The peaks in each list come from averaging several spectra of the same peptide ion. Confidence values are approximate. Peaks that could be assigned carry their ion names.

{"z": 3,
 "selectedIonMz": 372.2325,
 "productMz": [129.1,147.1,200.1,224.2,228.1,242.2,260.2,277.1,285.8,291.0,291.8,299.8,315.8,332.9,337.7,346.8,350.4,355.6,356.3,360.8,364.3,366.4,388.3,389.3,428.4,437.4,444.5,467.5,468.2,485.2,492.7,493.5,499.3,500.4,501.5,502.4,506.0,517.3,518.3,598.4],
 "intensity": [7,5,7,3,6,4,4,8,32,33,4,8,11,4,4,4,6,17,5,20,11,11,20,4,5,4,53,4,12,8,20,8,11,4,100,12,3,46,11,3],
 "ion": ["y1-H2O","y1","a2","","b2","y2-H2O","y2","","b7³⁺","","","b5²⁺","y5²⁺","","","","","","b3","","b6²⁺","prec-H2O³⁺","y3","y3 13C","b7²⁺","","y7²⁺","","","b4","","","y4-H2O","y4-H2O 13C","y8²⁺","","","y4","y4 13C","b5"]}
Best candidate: LNKEIEKLK
Reliability: very strong
PTMs: none | Elemental formula: C50H91N13O15 | Monoisotopic mass: 1113.6758 Da | Bonds covered: 8 of 8

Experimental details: Organism: Gallus gallus. Fragmentation was carried out by CID. Fragment m/z values are accurate only to about 0.5.